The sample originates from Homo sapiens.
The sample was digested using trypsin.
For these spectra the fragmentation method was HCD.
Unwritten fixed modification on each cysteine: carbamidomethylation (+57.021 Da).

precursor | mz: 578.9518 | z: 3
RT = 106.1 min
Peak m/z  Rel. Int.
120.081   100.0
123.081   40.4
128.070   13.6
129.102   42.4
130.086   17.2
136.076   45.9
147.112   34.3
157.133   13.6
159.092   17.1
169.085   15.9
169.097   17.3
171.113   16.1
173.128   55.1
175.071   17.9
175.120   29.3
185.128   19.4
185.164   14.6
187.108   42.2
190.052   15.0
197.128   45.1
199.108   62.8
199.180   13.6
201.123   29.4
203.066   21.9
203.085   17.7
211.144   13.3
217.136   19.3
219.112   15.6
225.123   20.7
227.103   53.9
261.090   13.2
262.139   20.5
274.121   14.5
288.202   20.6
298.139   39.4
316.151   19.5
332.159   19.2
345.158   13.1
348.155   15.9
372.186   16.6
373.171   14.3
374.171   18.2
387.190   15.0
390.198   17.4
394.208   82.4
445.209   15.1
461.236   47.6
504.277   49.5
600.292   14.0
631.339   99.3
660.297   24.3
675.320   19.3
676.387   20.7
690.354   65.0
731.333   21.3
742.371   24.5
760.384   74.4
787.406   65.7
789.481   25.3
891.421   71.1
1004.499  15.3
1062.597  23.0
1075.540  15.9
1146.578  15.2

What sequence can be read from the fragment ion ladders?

Precursor m/z 578.9518, charge 3+, neutral mass 1733.834 Da.

y-ion series, C-terminus onward, starting at 19.018 (water plus a proton):
y1 147.112: +128.094 = K
y2 262.139: +115.027 = D
y3 390.198: +128.059 = Q
y4 461.236: +71.038 = A
y6 631.339: +170.103 = perhaps A + V, or G + L/I (order unknown)
y7 760.384: +129.045 = E
y8 891.421: +131.037 = M
y9 1004.499: +113.078 = L/I
y10 1075.540: +71.041 = A
y11 1146.578: +71.038 = A
From the last y ion up to MH+: 588.26 = residues not identified by this step

Stepping through the b ions from the N-terminus, beginning from a proton (1.007):
b2 203.066: +202.059 = perhaps A + M, or D + S (order unknown)
b3 316.151: +113.085 = L/I
b4 387.190: +71.039 = A
b? 660.297: +273.107 = perhaps C(+57.02) + L/I, or S + W (order unknown)
b? 731.333: +71.036 = A

Joining the ladders at b 387.190 and y 1146.578: 202.08 = perhaps A + M, or T + T (order unknown)

So far the sequence reads [gap 202.059]LA[gap 202.08]AALME[gap 170.103]AQDK, with masses in place of the unread parts. Mass does not tell L from I, so L stands for either.

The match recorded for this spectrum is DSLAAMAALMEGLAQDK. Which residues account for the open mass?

Gap 202.059 -> DS (202.059)
Gap 202.08 -> AM (202.078)
Gap 170.103 -> GL (170.106)
The whole peptide comes to 1733.833 Da, against 1733.834 measured.

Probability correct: 99%
Marked peaks:
147.112 → y1
262.139 → y2
390.198 → y3
461.236 → y4
631.339 → y6
760.384 → y7
891.421 → y8
1004.499 → y9
1075.540 → y10
1146.578 → y11
203.066 → b2
316.151 → b3
387.190 → b4
660.297 → b7
731.333 → b8
129.102 → y1-H2O
130.086 → y1-NH3
372.186 → y3-H2O
373.171 → y3-NH3
742.371 → y7-H2O
298.139 → b3-H2O
175.071 → a2
274.121 → internal-AAM
345.158 → internal-AAMA
374.171 → internal-LME
445.209 → internal-ALME